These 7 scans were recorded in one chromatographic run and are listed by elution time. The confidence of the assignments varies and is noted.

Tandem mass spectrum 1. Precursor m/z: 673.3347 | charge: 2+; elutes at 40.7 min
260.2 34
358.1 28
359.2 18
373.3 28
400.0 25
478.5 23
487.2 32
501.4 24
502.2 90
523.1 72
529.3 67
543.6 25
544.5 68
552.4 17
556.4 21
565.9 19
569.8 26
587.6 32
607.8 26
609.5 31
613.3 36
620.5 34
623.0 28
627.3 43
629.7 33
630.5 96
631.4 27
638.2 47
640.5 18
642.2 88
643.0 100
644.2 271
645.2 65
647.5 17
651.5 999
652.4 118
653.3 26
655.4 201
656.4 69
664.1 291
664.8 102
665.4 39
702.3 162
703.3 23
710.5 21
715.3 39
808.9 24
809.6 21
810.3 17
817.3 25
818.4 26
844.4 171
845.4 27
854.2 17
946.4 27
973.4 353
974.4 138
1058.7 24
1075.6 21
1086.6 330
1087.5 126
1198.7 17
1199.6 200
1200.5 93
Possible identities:
1. (cam)-GREEDAEEIIK | likely, 65%
2. none of these | unlikely, 35%
Precursor neutral mass: 1344.655 Da
Fragment assignments:
260.2 y2
373.3 y3
502.2 y4
702.3 y6
817.3 y7
946.4 y8
1075.6 y9
529.3 b4
644.2 b5
715.3 b6
844.4 b7
973.4 b8
1086.6 b9
1199.6 b10
613.3 y5-H2O
627.3 b5-NH3
664.1 p-H2O²⁺
645.2 b5+i
703.3 y6+i
845.4 b7+i
974.4 b8+i
1087.5 b9+i
1200.5 b10+i

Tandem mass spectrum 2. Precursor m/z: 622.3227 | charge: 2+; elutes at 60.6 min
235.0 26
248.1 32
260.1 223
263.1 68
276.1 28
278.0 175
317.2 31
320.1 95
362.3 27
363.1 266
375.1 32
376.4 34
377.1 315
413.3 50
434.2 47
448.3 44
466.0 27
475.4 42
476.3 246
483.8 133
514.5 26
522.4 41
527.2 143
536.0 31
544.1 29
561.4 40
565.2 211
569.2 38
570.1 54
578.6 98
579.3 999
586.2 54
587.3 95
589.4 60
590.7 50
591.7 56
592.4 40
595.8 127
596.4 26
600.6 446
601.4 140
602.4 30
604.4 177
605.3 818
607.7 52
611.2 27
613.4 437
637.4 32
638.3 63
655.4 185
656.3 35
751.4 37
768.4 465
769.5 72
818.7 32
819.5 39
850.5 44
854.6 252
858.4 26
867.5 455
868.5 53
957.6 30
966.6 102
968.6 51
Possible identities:
1. (carb)-AYVVLQNHEK | probable, 85%
2. none of these | unlikely, 15%
Chemical formula: C55H86N16O17
Share of listed intensity explained: 44%
Taxon: Bacillus subtilis
Precursor neutral mass: 1242.631 Da
Order not fixed by the main ion series: E9-K10
Fragment assignments:
276.1 y2
413.3 y3
527.2 y4
655.4 y5
768.4 y6
867.5 y7
434.2 y7²⁺
966.6 y8
483.8 y8²⁺
565.2 y9²⁺
278.0 b2
377.1 b3
476.3 b4
589.4 b5
968.6 b8
637.4 y5-H2O
638.3 y5-NH3
751.4 y6-NH3
260.1 b2-H2O
448.3 a4
613.4 p-H2O²⁺
656.3 y5+i
769.5 y6+i
868.5 y7+i

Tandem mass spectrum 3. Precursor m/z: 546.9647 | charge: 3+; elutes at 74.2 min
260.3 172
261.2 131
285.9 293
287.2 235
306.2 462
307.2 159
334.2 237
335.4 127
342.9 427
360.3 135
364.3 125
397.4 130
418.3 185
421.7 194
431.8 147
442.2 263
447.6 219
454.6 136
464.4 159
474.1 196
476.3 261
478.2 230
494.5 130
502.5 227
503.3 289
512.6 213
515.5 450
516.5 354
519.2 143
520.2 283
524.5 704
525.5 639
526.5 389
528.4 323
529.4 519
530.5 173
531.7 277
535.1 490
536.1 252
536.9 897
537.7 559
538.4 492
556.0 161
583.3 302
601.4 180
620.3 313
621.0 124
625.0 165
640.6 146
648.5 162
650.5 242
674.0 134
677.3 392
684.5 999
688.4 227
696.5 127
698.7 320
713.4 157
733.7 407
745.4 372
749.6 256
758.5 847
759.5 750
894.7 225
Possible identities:
1. (carb)-RSGASVSGPIPLPTEK | likely, 70%
2. none of these | unlikely, 30%
Precursor neutral mass: 1637.872 Da
Fragment assignments:
684.5 y6
342.9 y6²⁺
894.7 y8
476.3 y9²⁺
520.2 y10²⁺
648.5 y13²⁺
677.3 y14²⁺
287.2 b2
601.4 b6
688.4 b7
745.4 b8
421.7 b9²⁺
478.2 b10²⁺
583.3 b12²⁺

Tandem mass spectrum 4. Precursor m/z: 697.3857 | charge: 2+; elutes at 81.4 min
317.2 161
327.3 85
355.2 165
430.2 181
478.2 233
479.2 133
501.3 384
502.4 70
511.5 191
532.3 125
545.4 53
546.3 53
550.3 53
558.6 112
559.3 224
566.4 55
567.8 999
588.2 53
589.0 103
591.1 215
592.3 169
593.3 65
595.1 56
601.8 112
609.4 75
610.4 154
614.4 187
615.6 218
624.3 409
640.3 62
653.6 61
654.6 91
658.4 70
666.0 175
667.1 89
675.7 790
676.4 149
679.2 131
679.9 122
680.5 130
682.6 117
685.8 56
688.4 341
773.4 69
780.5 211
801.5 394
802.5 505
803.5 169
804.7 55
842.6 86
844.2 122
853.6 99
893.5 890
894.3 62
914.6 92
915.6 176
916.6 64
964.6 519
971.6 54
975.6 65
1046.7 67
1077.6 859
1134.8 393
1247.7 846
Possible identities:
1. MSRYAK(carb)IALGIQ | probable, 90%
Chemical formula: C61H104N18O17S
Share of listed intensity explained: 49%
Taxon: Bacillus subtilis
Precursor neutral mass: 1392.757 Da
Order not fixed by the main ion series: M1-A5
Fragment assignments:
317.2 y3
430.2 y4
501.3 y5
614.4 y6
609.4 b5
780.5 b6
893.5 b7
964.6 b8
1077.6 b9
1134.8 b10
567.8 b10²⁺
1247.7 b11
624.3 b11²⁺
688.4 p-H2O²⁺
502.4 y5+i

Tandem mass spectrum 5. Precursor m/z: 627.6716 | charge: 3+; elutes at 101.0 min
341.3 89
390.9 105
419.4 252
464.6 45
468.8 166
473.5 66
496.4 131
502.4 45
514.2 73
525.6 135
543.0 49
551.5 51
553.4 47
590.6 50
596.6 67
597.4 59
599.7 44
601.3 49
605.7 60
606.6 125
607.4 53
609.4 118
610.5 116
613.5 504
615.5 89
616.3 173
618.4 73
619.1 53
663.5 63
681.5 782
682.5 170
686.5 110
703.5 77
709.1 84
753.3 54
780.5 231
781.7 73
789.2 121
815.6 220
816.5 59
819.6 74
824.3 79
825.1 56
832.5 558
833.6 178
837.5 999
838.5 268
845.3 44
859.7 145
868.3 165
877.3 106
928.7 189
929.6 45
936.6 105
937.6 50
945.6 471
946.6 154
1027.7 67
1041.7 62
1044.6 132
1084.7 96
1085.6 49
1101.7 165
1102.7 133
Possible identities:
1. (carb)-GFERGLELVGVGYRASK | likely, 75%
2. none of these | unlikely, 25%
Precursor neutral mass: 1879.993 Da
Fragment assignments:
681.5 y6
341.3 y6²⁺
780.5 y7
390.9 y7²⁺
837.5 y8
419.4 y8²⁺
936.6 y9
468.8 y9²⁺
525.6 y10²⁺
753.3 y14²⁺
703.5 b6
832.5 b7
945.6 b8
473.5 b8²⁺
1044.6 b9
1101.7 b10
551.5 b10²⁺
789.2 b14²⁺
868.3 b16²⁺
663.5 y6-H2O
819.6 y8-H2O
686.5 b6-NH3
815.6 b15-H2O²⁺
682.5 y6+i
781.7 y7+i
833.6 b7+i
838.5 y8+i
937.6 y9+i
946.6 b8+i
1102.7 b10+i

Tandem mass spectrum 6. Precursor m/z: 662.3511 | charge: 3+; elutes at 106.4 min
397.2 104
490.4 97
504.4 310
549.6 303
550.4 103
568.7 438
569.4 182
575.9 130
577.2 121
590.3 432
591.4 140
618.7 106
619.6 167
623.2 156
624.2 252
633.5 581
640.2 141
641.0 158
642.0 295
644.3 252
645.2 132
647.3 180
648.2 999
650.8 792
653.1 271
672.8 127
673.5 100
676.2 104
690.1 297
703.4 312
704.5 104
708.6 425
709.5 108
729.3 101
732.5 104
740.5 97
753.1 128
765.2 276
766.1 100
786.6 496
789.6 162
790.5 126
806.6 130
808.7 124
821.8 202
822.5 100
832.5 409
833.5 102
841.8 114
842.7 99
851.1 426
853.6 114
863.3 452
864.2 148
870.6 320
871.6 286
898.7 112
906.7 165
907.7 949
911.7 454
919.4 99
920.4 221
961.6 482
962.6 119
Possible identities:
1. (carb)-KLENIVFHEELGSLADK | possible, 60%
2. K(carb)LENIVFHEELGSLADK | unlikely, 25%
Taxon: Bacillus subtilis
Precursor neutral mass: 1984.031 Da
Fragment assignments (best match):
590.3 y6
703.4 y7
832.5 y8
961.6 y9
549.6 y10²⁺
672.8 y12²⁺
786.6 y14²⁺
851.1 y15²⁺
907.7 y16²⁺
740.5 b6
642.0 b10²⁺
397.2 b3-NH3
623.2 y11²⁺ or b5-H2O
591.4 y6+i
704.5 y7+i
833.5 y8+i
962.6 y9+i

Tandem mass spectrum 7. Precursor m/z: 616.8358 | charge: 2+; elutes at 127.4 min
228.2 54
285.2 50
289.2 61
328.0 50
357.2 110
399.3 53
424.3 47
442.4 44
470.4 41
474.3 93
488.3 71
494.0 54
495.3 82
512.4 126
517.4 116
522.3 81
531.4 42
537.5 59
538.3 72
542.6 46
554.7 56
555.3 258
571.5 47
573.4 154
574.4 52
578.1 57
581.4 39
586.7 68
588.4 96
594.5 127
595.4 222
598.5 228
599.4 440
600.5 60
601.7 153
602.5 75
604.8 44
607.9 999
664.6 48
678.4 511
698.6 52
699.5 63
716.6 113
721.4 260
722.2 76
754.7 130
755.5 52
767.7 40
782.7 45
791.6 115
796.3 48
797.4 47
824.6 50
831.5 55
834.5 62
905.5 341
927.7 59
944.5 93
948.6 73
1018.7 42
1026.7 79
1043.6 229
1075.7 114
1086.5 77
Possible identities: none found
Precursor neutral mass: 1231.657 Da

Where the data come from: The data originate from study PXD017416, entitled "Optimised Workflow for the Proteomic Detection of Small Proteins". The sample was prepared from Bacillus subtilis subsp. subtilis str. 168. Experimental condition: strain: 168 trp+; material: cells; extract: Lys-C digest; method: LTQ Orbitrap Elite, CID. Fragmentation = CID. Fragment masses are of low resolution, good to about 0.5 m/z.